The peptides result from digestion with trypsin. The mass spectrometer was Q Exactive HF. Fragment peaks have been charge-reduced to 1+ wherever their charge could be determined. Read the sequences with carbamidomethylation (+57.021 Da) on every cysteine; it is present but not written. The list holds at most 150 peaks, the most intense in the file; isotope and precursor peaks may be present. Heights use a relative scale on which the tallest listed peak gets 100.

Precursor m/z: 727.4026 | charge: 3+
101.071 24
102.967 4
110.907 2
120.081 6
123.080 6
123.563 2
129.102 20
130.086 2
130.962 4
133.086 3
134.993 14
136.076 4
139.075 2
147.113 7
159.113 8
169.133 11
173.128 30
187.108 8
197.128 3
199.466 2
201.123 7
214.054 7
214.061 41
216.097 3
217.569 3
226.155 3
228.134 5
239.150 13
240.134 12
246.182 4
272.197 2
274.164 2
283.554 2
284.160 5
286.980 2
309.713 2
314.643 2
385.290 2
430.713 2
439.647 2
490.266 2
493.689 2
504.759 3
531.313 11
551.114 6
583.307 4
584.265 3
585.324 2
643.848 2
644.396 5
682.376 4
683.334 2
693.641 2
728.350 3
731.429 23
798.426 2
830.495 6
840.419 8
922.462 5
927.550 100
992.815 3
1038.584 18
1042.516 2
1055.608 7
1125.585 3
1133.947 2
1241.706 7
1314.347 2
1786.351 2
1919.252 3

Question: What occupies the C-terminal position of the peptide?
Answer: Lysine, written K.

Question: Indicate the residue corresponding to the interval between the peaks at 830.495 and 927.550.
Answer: Gap 97.055: proline (P), residue mass 97.053.

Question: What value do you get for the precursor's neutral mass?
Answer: 2179.186 Da, calculated as (m/z − 1.00728) × 3.

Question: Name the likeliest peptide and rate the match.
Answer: QKPDVGSQVSVQPVSLGEVVK (99%)

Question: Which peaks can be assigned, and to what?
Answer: 147.113: y1 | 246.182: y2 | 173.128: y3^2 | 531.313: y5 | 644.396: y6 | 731.429: y7 | 830.495: y8 | 927.550: y9 | 1055.608: y10 | 1241.706: y12 | 840.419: b8 | 1125.585: b11 | 129.102: y1-H2O | 130.086: y1-NH3 | 1038.584: y10-NH3 | 239.150: b2-H2O | 240.134: b2-NH3 | 120.081: b2-H2O^2 | 922.462: b9-NH3 | 504.759: b10-H2O^2 | 101.071: a1 | 159.113: int. VS-CO | 169.133: int. PV-CO | 187.108: int. VS | 197.128: int. PV | 201.123: int. SL | 216.097: int. SQ | 226.155: int. KP | 228.134: int. QV | 284.160: int. PVS | 583.307: int. PVSLGE | 584.265: int. PDVGSQ